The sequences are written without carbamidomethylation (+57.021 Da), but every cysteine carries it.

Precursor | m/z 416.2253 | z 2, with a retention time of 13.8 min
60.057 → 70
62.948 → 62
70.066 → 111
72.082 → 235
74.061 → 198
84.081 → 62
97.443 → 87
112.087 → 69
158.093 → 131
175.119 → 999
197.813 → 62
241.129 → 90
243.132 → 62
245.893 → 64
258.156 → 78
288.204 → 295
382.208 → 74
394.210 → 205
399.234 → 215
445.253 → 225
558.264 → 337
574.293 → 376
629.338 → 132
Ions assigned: [(175.119, "y1"), (445.253, "y4"), (574.293, "y5"), (258.156, "b2"), (558.264, "b5"), (158.093, "y1-NH3"), (241.129, "b2-NH3"), (74.061, "a1"), (72.082, "immonium V"), (112.087, "immonium R-NH3")]
Proposed sequence: TREGNVR
Chance of being right: 98%
Close rivals: n/a
Formula: C32H58N14O12
Calculated monoisotopic mass: 830.4359 Da
Precursor mass error: +0.2 ppm
Bonds covered: 4 of 6
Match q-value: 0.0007
Neutral mass: 830.436 Da

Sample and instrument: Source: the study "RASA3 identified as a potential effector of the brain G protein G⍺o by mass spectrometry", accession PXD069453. The analysed material came from Mus musculus. The sample: material: whole brain lysate immunoprecipitate; treatment: anti-Gαo IP, GDP; dose: 100 µM nucleotide; extract: gel plug in-gel tryptic digest. Peptides were generated by digestion with trypsin. Data acquired on Q Exactive Plus.